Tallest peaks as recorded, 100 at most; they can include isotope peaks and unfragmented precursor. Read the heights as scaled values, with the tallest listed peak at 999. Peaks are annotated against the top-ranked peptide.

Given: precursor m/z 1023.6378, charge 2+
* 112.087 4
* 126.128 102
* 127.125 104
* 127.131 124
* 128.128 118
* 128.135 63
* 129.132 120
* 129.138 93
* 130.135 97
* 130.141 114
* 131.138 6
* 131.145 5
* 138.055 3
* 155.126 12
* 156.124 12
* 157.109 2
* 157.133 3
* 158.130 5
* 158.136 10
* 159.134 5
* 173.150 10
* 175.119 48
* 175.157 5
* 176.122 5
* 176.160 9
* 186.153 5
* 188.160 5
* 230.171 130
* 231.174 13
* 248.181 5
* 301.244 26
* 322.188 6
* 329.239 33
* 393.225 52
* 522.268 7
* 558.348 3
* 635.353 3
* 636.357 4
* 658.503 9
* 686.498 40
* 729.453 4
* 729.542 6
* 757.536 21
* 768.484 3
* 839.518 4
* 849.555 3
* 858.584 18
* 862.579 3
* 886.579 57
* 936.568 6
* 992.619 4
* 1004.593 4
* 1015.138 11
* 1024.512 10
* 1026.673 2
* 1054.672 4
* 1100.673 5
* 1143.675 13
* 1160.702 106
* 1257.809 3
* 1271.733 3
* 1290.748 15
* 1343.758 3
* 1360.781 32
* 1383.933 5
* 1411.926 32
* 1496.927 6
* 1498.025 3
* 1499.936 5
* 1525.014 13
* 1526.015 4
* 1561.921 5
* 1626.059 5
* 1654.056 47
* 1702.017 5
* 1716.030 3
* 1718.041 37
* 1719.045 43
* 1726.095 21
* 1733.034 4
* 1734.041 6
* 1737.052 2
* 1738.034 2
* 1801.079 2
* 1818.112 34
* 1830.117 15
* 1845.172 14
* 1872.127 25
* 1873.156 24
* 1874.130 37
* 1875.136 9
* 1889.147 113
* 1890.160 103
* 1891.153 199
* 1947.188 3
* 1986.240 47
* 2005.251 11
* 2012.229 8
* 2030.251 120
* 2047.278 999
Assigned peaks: 175.119 -> y1 +R, 322.188 -> y2 +F, 393.225 -> y3 +A, 522.268 -> y4 +E, 635.353 -> y5 +I, 992.619 -> y6 +K[TMT6plex], 1160.702 -> y8 +PA, 1360.781 -> y10 +AE, 1718.041 -> y11 +K[TMT6plex], 329.239 -> b1 +[TMT6plex]-V, 686.498 -> b2 +K[TMT6plex], 757.536 -> b3 +A, 886.579 -> b4 +E, 1054.672 -> b6 +PA, 1411.926 -> b7 +K[TMT6plex], 1525.014 -> b8 +I, 1654.056 -> b9 +E, 157.109 -> y1-H2O, 1143.675 -> y8-NH3, 1271.733 -> y9-H2O, 1343.758 -> y10-NH3, 301.244 -> a1, 658.503 -> a2, 729.542 -> a3, 858.584 -> a4, 1026.673 -> a6, 1383.933 -> a7, 1626.059 -> a9, 558.348 -> internal-K[TMT6plex]AE, 768.484 -> internal-PAK[TMT6plex]IE, 839.518 -> internal-PAK[TMT6plex]IEA, 112.087 -> immonium R-NH3, 230.171 -> cleaved tag, 126.128 -> reporter, 127.125 -> reporter, 127.131 -> reporter, 128.128 -> reporter, 128.135 -> reporter, 129.132 -> reporter, 129.138 -> reporter, 130.135 -> reporter, 130.141 -> reporter, 131.138 -> reporter, 131.145 -> reporter, 176.122 -> y1 13C, 231.174 -> cleaved tag 13C, 1526.015 -> b8 13C, 1719.045 -> y11 13C
Putative IDs:
#1 [TMT6plex]-VK[TMT6plex]AEPAK[TMT6plex]IEAFR (prob. 0.99)
Molecular formula: C86[13C]12H163N20[15N]3O23; Calculated mass: 2045.2606 Da; Share of listed intensity explained: 47%; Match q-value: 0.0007; Source protein: Phosphoglycerate kinase 1 (PGK1, P00558); Protein's organism: Homo sapiens; Precursor neutral mass: 2045.261 Da; Stretches of unproven order: P5-A6

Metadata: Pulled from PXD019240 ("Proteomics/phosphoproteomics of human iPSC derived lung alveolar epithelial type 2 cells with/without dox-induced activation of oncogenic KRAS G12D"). Biological source: Homo sapiens. Experimental condition: strain: iPSC line with NKX2-1 GFP and SFTPC tdTomato reporters; material: iPSC-derived alveolar epithelial type 2 cells; genotype: doxycycline-inducible KRAS G12D in AAVS1; extract: whole proteome; tmt mix: doxycycline vs vehicle. Proteins were digested with trypsin. The experiment used Q Exactive HF-X as its mass spectrometer. Charge deconvolution was applied to those fragments whose charge was readable.